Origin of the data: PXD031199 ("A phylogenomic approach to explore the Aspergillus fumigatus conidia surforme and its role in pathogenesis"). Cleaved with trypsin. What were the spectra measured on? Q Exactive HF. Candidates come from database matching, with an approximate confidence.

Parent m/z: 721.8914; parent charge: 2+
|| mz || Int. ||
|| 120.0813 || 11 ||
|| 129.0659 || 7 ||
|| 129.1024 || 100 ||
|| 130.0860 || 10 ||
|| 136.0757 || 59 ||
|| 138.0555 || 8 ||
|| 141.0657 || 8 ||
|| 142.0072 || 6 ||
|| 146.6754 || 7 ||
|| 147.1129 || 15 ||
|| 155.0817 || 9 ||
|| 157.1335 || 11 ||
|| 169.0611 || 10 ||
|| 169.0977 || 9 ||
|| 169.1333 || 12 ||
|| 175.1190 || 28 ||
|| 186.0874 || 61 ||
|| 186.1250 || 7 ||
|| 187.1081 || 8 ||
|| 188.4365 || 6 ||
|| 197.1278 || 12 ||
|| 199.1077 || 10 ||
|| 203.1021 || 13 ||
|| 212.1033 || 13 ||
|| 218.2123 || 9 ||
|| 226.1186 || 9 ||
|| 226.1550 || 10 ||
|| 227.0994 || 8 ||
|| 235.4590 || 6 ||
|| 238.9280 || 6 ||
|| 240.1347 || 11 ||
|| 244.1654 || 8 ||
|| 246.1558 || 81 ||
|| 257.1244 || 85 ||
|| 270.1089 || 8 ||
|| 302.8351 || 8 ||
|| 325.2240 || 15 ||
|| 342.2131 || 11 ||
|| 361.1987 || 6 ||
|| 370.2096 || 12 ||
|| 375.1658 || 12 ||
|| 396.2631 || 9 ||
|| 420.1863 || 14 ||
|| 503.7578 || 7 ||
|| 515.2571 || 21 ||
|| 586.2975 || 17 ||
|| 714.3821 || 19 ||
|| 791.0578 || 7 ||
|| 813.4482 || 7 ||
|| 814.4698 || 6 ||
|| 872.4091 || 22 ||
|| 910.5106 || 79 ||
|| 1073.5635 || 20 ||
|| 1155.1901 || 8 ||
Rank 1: GQAIYPVKAPGDAR 99%
Modified residues: none; Formula: C64H103N19O19; Calculated mass: 1441.7678 Da; Error: +0.3 ppm; Matched intensity: 58%; Cleavages seen: 9 of 13; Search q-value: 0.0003; Source protein: Lipase, putative (AFUA_7G04020, Q4WG73); Order not fixed by the main ion series: G1-Q2, P6-V7, P10-D12
Peak annotations:
m/z 257.1244: b3
m/z 246.1558: y2
m/z 910.5106: y9
m/z 186.0874: b2
m/z 136.0757: Imm-Y
m/z 175.1190: y1
m/z 515.2571: y5
m/z 714.3821: y7
m/z 586.2975: y6
m/z 325.2240: internal-PVK
m/z 370.2096: b4
m/z 197.1278: internal-PV
m/z 169.1333: internal-PV-28
m/z 342.2131: a4
m/z 169.0611: b2-17
m/z 155.0817: internal-PG
m/z 396.2631: internal-PVKA
m/z 226.1186: internal-APG
m/z 169.0977: internal-AP
m/z 270.1089: internal-PGD